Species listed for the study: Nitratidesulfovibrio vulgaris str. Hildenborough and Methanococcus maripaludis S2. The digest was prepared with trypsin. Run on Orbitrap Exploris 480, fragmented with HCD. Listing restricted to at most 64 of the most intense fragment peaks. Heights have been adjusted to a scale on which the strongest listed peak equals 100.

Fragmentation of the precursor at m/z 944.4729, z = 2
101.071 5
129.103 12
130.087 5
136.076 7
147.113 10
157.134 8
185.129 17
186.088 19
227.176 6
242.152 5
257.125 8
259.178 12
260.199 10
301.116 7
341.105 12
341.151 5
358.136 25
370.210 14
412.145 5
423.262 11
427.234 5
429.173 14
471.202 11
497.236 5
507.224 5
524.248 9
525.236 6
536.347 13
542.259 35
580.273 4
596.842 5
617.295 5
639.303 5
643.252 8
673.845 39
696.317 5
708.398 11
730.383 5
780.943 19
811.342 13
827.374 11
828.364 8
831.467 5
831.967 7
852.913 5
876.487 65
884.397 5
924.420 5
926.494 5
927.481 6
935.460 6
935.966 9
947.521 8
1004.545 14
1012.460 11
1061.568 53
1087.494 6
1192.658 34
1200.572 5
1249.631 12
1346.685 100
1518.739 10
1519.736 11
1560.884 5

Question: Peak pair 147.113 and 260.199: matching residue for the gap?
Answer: gap=113.086; residue=leucine or isoleucine (L/I); residue mass=113.084

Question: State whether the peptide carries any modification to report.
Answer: No.

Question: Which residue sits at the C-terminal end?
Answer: K = lysine.

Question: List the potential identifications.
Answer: LAGQGDPGMGGAPAGDLYLK
Probability correct: 99%

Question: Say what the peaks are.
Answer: [(1346.685, "y14"), (876.487, "y8"), (1061.568, "y11"), (673.845, "y14++"), (542.259, "b6"), (358.136, "int GQGD"), (186.088, "int GQ"), (185.129, "b2"), (1004.545, "y10"), (370.210, "b4"), (536.347, "y4"), (1249.631, "y13"), (129.103, "y1-H2O"), (827.374, "b9"), (1519.736, "y16 iso1"), (471.202, "int PGMGGA"), (1012.460, "b12"), (423.262, "y3"), (708.398, "y6"), (147.113, "y1"), (260.199, "y2"), (1518.739, "y16"), (935.966, "precursor-NH3++"), (524.248, "b6-H2O"), (257.125, "int AGQ"), (157.134, "a2"), (947.521, "y9"), (301.116, "int QGD"), (136.076, "Imm-Y"), (525.236, "b6-NH3"), (935.460, "precursor-H2O++"), (101.071, "Imm-Q"), (617.295, "int PAGDLY"), (884.397, "b10"), (242.152, "b3"), (427.234, "b5"), (130.087, "y1-NH3")]

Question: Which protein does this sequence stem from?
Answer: DnaJ protein, putative (DVU_1876, Q72AW4, Nitratidesulfovibrio vulgaris), residues 190 to 209.

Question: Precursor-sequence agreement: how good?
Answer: m/z calculated: 944.4671. Resulting error: +6.1 ppm.